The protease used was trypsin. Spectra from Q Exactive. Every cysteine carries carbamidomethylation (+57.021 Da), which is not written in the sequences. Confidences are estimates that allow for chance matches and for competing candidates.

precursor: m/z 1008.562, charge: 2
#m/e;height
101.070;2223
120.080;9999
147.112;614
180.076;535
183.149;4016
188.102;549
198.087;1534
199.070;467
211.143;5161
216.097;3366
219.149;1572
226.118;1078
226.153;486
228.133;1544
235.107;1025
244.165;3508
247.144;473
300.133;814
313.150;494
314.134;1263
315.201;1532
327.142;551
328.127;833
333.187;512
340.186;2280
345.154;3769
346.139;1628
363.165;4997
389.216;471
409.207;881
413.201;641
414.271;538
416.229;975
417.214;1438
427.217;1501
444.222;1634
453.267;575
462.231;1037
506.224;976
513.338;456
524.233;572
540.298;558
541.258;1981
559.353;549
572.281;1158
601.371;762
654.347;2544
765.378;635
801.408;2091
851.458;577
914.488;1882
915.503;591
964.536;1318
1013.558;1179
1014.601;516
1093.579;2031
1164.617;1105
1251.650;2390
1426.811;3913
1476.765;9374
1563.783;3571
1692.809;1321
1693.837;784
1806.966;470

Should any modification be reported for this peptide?
The answer is no.

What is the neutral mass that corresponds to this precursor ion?
M = (m/z − 1.00728) × 2 = 2015.109 Da.

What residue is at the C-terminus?
K, that is, lysine.

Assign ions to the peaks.
147.112 = y1+; 244.165 = y2+; 315.201 = y3+; 414.271 = y4+; 513.338 = y5+; 216.097 = b2+; 363.165 = b3+; 462.231 = b4+; 226.153 = y2-H2O+; 198.087 = b2-H2O+; 199.070 = b2-NH3+; 345.154 = b3-H2O+; 346.139 = b3-NH3+; 444.222 = b4-H2O+; 572.281 = b5-H2O+; 101.070 = a1+; 188.102 = a2+; 314.134 = internal PDT; 389.216 = internal QLF; 413.201 = internal PDTV; 541.258 = internal PDTVQ; 654.347 = internal PDTVQL; 120.080 = imm(F)

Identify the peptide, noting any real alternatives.
QSFVQPDTVQLFLVVAPK (confident)
Probably co-isolated: IPIESPQSAEIYELLTGR (2+, m/z 1008.53): 211.143 = b2+; 333.187 = y3+; 453.267 = b4+; 540.298 = b5+; 559.353 = y5+; 851.458 = y7+; 964.536 = y8+; 1093.579 = y9+; 1164.617 = y10+; 1251.650 = y11+; 1476.765 = y13+